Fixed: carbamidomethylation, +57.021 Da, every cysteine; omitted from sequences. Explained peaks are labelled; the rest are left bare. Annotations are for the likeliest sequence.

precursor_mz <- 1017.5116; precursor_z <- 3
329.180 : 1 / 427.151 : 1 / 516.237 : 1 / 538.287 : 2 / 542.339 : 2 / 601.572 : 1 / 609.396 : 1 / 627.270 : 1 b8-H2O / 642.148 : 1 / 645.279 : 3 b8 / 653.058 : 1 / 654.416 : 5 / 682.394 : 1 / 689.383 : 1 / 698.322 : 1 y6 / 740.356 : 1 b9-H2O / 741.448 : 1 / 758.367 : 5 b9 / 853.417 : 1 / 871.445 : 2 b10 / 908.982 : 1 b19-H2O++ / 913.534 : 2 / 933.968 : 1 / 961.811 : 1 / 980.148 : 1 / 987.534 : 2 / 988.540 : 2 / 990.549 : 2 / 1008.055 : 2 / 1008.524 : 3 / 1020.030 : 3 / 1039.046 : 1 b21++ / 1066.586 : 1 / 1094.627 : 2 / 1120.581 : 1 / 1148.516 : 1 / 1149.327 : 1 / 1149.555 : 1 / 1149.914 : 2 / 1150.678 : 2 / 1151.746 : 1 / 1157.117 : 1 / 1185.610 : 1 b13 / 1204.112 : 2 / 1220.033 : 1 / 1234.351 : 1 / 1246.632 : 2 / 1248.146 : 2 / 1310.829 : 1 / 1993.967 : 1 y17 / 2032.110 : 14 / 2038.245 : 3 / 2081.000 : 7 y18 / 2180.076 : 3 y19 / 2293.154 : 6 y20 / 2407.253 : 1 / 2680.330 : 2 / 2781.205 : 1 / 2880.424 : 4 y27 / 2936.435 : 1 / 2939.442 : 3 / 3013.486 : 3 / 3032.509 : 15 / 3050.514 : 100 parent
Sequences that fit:
1) LGGGSGESILVSQLQHGLTLEFEHSDSPR, probability 90%
Formula: C131H208N38O46
Theoretical neutral mass: 3049.5105 Da
Error: +0.8 ppm
Intensity explained: 56%
Taxon: Mus musculus
Measured neutral mass: 3049.513 Da

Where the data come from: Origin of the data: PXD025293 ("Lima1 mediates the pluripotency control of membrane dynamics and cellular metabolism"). The sample under study is from Mus musculus. Sample details: treatment: proximity-dependent biotinylation of Lima1 interactors; extract: anti-biotin antibody enrichment of biotinylated peptides. Protein digestion was performed with trypsin. MS instrument: timsTOF Pro. Note that fragments of known charge are reported as if singly charged.